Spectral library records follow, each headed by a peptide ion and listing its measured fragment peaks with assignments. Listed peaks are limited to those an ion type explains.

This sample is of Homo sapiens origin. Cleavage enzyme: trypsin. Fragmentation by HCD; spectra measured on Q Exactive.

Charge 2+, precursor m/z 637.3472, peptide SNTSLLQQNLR
173.129/8 [internal SL-CO] 175.119/26 [y1]
185.056/8 [b2-NH3] 201.124/12 [internal SL]
202.082/50 [b2] 257.125/8 [internal QQ]
284.160/15 [internal TSL-H2O] 285.120/12 [b3-H2O]
286.104/5 [b3-NH3] 288.204/4 [y2]
302.172/8 [internal TSL] 303.131/21 [b3]
372.152/21 [b4-H2O] 402.247/16 [y3]
485.236/11 [b5-H2O] 530.306/37 [y4]
641.339/12 [y5-NH3] 658.364/77 [y5]
771.447/100 [y6] 884.531/36 [y7]
971.565/45 [y8] 1072.611/22 [y9]
Match probability: 0.99

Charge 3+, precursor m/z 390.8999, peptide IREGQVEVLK
129.103/31 [y1-H2O] 130.087/26 [y1-NH3]
147.113/63 [y1] 201.124/14 [internal VE-CO]
211.108/4 [internal VE-H2O] 229.118/30 [internal VE]
242.186/7 [y2-H2O] 253.166/24 [b2-NH3]
260.197/52 [y2] 270.193/9 [b2]
284.149/3 [b5-NH3^2] 292.662/17 [b5^2]
328.187/9 [internal VEV] 343.173/3 [internal REG]
359.266/30 [y3] 399.236/8 [b3]
456.257/26 [b4] 470.298/34 [y4-H2O]
471.230/7 [internal REGQ] 488.308/56 [y4]
520.791/31 [y9-NH3^2] 529.306/9 [y9^2]
556.321/25 [a5] 567.289/4 [b5-NH3]
584.316/100 [b5] 587.377/29 [y5]
655.389/9 [a6] 666.359/11 [b6-NH3]
683.385/10 [b6] 795.400/4 [b7-NH3]
812.428/3 [b7] 894.470/3 [b8-NH3]
Match probability: 0.99

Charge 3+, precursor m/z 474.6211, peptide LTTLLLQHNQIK
129.102/37 [y1-H2O] 130.086/16 [y1-NH3]
147.113/24 [y1] 187.144/100 [a2]
197.129/11 [b2-H2O] 199.181/20 [internal LL-CO]
215.139/69 [b2] 227.176/13 [internal LL]
260.198/9 [y2] 298.176/26 [b3-H2O]
316.188/11 [b3] 328.224/13 [internal TLL]
440.753/11 [y7^2] 493.254/7 [internal LQHN]
497.296/31 [y8^2] 502.299/17 [y4]
553.838/12 [y9^2] 604.362/12 [y10^2]
604.863/12 [y10^2 13C] 639.358/37 [y5]
654.886/15 [y11^2] 750.390/13 [y6-NH3]
767.416/23 [y6] 880.499/40 [y7]
993.584/23 [y8]
Match probability: 0.99